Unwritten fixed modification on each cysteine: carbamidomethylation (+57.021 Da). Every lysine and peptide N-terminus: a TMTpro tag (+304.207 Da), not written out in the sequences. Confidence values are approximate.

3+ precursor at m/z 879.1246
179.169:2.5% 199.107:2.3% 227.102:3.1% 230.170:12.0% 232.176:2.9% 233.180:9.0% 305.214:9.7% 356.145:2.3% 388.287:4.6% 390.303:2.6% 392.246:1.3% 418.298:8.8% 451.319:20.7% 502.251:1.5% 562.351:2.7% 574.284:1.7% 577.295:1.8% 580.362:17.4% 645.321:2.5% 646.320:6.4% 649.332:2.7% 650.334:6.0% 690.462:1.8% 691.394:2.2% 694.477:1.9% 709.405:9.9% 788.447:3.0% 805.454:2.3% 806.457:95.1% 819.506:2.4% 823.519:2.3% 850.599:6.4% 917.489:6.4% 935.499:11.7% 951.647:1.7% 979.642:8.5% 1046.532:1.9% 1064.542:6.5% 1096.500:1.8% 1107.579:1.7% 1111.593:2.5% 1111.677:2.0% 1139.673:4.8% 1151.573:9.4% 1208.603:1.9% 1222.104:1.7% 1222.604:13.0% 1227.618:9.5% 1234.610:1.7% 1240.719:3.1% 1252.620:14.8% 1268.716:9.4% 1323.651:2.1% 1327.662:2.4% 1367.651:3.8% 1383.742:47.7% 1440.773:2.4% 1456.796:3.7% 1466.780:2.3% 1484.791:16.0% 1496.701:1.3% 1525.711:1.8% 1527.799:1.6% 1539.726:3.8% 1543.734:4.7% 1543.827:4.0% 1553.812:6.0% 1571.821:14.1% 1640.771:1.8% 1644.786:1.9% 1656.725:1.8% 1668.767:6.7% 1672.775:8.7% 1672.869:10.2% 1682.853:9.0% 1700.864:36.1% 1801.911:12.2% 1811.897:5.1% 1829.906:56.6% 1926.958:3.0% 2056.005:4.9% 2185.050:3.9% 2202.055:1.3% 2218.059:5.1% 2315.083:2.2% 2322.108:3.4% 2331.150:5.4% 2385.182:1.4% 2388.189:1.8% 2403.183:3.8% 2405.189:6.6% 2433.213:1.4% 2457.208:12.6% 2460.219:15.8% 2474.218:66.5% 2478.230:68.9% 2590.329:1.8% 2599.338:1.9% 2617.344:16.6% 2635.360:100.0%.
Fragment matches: 451.319 -> y1 +K | 580.362 -> y2 +E | 709.405 -> y3 +E | 806.457 -> y4 +P | 935.499 -> y5 +E | 1064.542 -> y6 +E | 1151.573 -> y7 +S | 1252.620 -> y8 +T | 1367.651 -> y9 +D | 1496.701 -> y10 +E | 1656.725 -> y11 +C | 2218.059 -> y13 +KE | 418.298 -> b1 +L | 850.599 -> b2 +K | 979.642 -> b3 +E | 1139.673 -> b4 +C | 1268.716 -> b5 +E | 1383.742 -> b6 +D | 1484.791 -> b7 +T | 1571.821 -> b8 +S | 1700.864 -> b9 +E | 1829.906 -> b10 +E | 1926.958 -> b11 +P | 2056.005 -> b12 +E | 2185.050 -> b13 +E | 562.351 -> y2-H2O | 691.394 -> y3-H2O | 788.447 -> y4-H2O | 917.489 -> y5-H2O | 1046.532 -> y6-H2O | 1234.610 -> y8-H2O | 1466.780 -> b7-H2O | 1553.812 -> b8-H2O | 1682.853 -> b9-H2O | 1811.897 -> b10-H2O | 390.303 -> a1 | 951.647 -> a3 | 1111.677 -> a4 | 1240.719 -> a5 | 1456.796 -> a7 | 1543.827 -> a8 | 1672.869 -> a9 | 1801.911 -> a10 | 2635.360 -> parent | 199.107 -> internal EP-CO | 227.102 -> internal EP | 356.145 -> internal EEP | 305.214 -> whole tag
Likeliest peptide: LKECEDTSEEPEEK - 0.99
Formula: C93[13C]21H186N20[15N]6O41S; Mass error: +0.1 ppm; Matched intensity: 64%; Backbone bonds with an ion: 13 of 13; Precursor neutral mass: 2634.352 Da; Order not shown by the fragments: none

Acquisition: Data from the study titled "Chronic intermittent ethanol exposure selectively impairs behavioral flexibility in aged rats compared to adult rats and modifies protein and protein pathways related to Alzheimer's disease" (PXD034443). This one is from Rattus norvegicus. Sample details: material: hippocampus; time: aged (70 weeks old at start); tmt mix: ethanol gavage and water gavage rats; fraction: 18. Digest: trypsin. Data acquired on Q Exactive HF.